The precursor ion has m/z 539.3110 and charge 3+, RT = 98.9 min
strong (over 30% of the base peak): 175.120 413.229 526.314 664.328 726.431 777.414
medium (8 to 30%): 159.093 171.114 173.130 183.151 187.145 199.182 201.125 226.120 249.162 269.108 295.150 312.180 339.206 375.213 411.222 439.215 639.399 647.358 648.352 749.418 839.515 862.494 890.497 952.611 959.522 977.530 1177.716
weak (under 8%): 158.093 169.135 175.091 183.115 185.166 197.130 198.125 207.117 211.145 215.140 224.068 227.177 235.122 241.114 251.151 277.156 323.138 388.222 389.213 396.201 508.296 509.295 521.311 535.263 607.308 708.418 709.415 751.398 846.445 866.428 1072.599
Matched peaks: 175.120 (y1 +R) | 312.180 (y2 +H) | 413.229 (y3 +T) | 207.117 (y3^2) | 526.314 (y4 +L) | 639.399 (y5 +I) | 726.431 (y6 +S) | 839.515 (y7 +L) | 1177.716 (y10 +PQL) | 171.114 (b2 +GL) | 439.215 (b4 +MH) | 664.328 (b6 +PQ) | 777.414 (b7 +L) | 389.213 (b7^2) | 890.497 (b8 +L) | 977.530 (b9 +S) | 158.093 (y1-17) | 295.150 (y2-17) | 396.201 (y3-17) | 708.418 (y6-18) | 959.522 (b9-18) | 1072.599 (b10-18) | 411.222 (a4) | 749.418 (a7) | 173.130 (int(LS-28)) | 183.115 (int(LS-18)) | 187.145 (int(LT-28)) | 197.130 (int(LT-18)) | 198.125 (int(PQ-28)) | 199.182 (int(LL-28)) | 201.125 (int(LS)) | 215.140 (int(LT)) | 226.120 (int(PQ)) | 227.177 (int(LL)) | 235.122 (int(HP)) | 241.114 (int(MH-28)) | 269.108 (int(MH)) | 339.206 (int(PQL))
Best hit: GLMHPQLLSILTHR, 0.99
Chemical formula: C72H122N22O18S | Monoisotopic mass: 1614.9028 Da | Precursor mass error: +5.2 ppm | Explained intensity: 80% | Bonds covered: 10 of 13 | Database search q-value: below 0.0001 | Residues the ladder does not order: G1-L2, M3-H4, P5-Q6

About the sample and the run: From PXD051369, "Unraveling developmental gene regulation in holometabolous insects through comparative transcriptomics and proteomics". Source organism: Bombyx mori. enzyme=trypsin. Measured on Orbitrap Exploris 480 (HCD).